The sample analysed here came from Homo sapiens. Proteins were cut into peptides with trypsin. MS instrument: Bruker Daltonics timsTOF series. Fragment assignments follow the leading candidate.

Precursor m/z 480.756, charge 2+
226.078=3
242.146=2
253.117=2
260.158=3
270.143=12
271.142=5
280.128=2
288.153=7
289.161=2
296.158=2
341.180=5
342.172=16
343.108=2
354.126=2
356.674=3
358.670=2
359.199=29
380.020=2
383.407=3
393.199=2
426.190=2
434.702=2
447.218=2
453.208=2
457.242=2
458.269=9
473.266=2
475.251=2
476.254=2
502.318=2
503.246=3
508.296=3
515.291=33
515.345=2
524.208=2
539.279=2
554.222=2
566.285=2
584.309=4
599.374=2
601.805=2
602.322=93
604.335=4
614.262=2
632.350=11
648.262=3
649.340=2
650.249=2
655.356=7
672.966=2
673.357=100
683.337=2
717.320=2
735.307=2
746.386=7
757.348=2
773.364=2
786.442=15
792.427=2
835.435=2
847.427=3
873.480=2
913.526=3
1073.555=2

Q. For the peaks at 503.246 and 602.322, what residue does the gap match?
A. The observed gap, 99.076, agrees with the residue mass of valine (V), 99.068.

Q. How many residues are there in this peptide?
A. Length: 10 residues.

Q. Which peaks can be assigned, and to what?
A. 458.269 -> y4; 515.291 -> y5 +G; 673.357 -> y7 +AS; 786.442 -> y8 +L; 873.480 -> y9 +S; 288.153 -> b3 +SSL; 359.199 -> b4 +A; 503.246 -> b6 +SG; 602.322 -> b7 +V; 342.172 -> y3-17; 655.356 -> y7-18; 270.143 -> b3-18; 341.180 -> b4-18; 584.309 -> b7-18; 260.158 -> a3; 475.251 -> a6

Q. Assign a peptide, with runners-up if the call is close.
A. SSLASGVPSR [99%]